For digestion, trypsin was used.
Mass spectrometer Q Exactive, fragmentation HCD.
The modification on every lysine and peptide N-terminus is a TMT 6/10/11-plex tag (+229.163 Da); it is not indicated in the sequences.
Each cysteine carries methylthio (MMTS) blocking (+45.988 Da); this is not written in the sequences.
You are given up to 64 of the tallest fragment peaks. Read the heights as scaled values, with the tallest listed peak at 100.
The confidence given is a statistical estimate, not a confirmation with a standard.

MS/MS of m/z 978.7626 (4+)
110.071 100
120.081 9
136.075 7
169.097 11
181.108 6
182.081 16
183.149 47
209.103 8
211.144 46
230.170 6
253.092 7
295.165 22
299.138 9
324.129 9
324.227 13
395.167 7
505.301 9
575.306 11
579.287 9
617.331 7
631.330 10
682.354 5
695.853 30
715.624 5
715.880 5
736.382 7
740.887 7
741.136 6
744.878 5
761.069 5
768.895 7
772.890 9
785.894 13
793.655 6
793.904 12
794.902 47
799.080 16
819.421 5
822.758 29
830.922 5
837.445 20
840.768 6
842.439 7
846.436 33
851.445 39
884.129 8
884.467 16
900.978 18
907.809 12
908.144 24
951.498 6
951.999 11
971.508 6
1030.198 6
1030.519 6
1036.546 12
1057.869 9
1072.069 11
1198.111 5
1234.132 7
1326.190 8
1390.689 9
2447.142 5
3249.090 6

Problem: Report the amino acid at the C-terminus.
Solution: Tyrosine, written Y.

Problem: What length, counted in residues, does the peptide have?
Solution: 34 residues long.

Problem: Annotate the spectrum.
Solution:
182.081,y1
295.165,y2
505.301,y4
1326.190,y25^2
884.467,y25^3
575.306,b3
631.330,b9^2
1390.689,b10
695.853,b10^2
794.902,b12^2
851.445,b13^2
900.978,b14^2
951.498,b15^2
1036.546,b17^2
1072.069,b18^2
1198.111,b20^2
799.080,b20^3
822.758,b21^3
846.436,b22^3
884.129,b23^3
907.809,b24^3
1030.198,b27^3
785.894,b12-18^2
842.439,b13-18^2
971.508,b16-17^2
169.097,internal-AP
181.108,internal-AH-28
183.149,internal-PI-28
209.103,internal-AH
211.144,internal-PI
253.092,internal-HD
324.129,internal-AHD
324.227,internal-PIL
395.167,internal-AHDA
110.071,immonium H
120.081,immonium F
136.075,immonium Y
230.170,tag ion
908.144,b24^3 iso1
951.999,b15^2 iso1

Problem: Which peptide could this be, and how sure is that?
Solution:
1. VMDRPGNYVEPTIVTGLAHDAAIAHTETFAPILY, probability 99%

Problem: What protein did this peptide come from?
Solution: aldehyde dehydrogenase (NAD(+)) (ALDH7A1, A0A5F9DE25), residues 547 to 580.

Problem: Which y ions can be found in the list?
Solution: y1, y2, y4 and y25.

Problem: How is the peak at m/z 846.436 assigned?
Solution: m/z 846.436 corresponds to b22^3, i.e. the first 22 residues (VMDRPGNYVEPTIVTGLAHDAA), charge 3+.

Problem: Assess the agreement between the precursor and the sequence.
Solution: The m/z should be 978.7605 in theory, so the error is +2.1 ppm.